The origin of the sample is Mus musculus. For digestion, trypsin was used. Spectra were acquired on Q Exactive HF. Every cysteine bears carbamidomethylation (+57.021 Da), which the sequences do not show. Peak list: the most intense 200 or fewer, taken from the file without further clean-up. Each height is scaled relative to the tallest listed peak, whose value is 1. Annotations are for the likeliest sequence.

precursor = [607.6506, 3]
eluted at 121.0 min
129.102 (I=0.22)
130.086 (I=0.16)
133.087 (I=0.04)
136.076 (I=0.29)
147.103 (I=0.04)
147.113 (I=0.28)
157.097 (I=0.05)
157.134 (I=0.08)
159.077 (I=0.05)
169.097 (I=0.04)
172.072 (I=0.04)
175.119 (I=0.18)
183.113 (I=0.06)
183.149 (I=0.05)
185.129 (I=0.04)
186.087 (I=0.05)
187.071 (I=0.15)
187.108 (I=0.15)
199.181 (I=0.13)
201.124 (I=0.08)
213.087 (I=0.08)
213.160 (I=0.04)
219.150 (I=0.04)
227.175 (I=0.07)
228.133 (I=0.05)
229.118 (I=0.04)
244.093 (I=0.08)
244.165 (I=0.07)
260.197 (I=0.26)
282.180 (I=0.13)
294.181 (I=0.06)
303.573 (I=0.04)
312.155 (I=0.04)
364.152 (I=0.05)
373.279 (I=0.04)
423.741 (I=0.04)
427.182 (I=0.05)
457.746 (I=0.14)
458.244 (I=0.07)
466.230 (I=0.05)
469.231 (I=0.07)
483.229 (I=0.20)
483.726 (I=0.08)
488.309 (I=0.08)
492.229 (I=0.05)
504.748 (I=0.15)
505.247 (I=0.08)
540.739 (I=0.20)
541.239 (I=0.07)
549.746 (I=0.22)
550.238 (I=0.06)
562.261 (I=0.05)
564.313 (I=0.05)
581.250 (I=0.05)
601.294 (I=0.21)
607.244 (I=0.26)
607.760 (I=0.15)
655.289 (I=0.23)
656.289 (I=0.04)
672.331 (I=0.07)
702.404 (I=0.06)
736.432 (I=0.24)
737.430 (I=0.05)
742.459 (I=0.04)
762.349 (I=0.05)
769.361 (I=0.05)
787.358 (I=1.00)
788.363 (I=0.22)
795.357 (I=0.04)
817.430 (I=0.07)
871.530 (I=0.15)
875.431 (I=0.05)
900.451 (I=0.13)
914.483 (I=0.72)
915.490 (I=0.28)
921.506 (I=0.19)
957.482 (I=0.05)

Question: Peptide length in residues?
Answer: Residues: 16.

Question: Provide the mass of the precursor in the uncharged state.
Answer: 1819.930 Da [(m/z − 1.00728) × 3].

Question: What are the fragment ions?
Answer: 147.113: y1 +K | 260.197: y2 +I | 373.279: y3 +I | 488.309: y4 +D | 921.506: y8 | 601.294: b5 | 672.331: b6 +A | 787.358: b7 +D | 900.451: b8 +L | 129.102: y1-H2O | 130.086: y1-NH3 | 423.741: y7-H2O++ | 364.152: internal FTD | 788.363: b7 isotope

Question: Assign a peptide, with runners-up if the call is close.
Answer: RVDTEADLGQFTDIIK, 99%